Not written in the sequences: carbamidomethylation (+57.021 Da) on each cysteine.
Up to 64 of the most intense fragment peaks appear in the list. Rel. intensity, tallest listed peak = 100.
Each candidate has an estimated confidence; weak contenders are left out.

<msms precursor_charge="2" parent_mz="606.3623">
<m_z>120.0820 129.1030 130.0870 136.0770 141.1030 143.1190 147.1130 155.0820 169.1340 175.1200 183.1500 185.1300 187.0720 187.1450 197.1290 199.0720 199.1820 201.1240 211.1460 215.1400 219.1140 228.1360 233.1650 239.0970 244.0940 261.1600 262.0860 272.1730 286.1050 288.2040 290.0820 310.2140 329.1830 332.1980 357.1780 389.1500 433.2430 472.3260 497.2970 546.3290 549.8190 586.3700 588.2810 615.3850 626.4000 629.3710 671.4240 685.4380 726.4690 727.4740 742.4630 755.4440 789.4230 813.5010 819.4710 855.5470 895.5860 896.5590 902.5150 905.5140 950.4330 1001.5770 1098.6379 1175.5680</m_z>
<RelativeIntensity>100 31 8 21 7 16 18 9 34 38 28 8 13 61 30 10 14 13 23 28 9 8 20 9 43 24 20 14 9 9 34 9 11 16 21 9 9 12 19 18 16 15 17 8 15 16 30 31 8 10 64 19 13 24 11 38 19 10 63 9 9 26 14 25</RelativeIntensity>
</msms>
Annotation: [(120.0820, "F immonium"), (175.1200, "y1"), (183.1500, "a2"), (211.1460, "b2"), (272.1730, "y2"), (310.2140, "b3"), (549.8190, "y9^2"), (626.4000, "y5"), (755.4440, "y6"), (902.5150, "y7"), (1001.5770, "y8"), (1098.6379, "y9")]
Peptide candidates:
  IPVFEQLLPR | 0.99
Monoisotopic mass: 1210.7074 Da
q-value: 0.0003
Measured neutral mass: 1210.710 Da

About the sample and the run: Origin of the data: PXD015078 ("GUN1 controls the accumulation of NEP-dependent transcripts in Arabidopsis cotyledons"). Biological source: Arabidopsis thaliana. The proteins underwent trypsin digestion. Measurements were performed with Q Exactive as the instrument.